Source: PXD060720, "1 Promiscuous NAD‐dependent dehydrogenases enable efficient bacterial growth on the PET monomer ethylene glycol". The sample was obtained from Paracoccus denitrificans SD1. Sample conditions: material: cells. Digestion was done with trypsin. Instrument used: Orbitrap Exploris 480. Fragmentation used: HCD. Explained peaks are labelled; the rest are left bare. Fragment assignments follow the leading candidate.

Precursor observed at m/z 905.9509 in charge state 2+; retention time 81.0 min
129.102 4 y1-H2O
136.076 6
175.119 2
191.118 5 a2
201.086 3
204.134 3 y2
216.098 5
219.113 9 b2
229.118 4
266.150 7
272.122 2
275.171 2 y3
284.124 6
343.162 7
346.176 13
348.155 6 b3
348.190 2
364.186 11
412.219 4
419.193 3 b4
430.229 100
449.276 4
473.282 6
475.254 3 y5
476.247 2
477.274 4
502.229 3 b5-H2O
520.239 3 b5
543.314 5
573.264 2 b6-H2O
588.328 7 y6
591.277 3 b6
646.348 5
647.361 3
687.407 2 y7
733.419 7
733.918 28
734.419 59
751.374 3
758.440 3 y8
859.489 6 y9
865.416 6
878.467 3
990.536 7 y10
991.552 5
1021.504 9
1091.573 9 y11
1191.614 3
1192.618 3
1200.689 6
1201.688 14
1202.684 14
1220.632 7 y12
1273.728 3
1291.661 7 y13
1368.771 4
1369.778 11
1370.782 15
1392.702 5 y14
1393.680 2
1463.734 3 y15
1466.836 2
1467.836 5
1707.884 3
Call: FAEATAETMTAVLAEAGK (0.99)
Mods: none
Molecular formula: C78H127N19O28S
Theoretical neutral mass: 1809.8819 Da
Precursor error: +3.0 ppm
Intensity explained: 20%
Bond coverage: 14 of 17
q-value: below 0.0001
Taxon: Paracoccus denitrificans
Order not shown by the fragments: F1-A2, A14-E15, G17-K18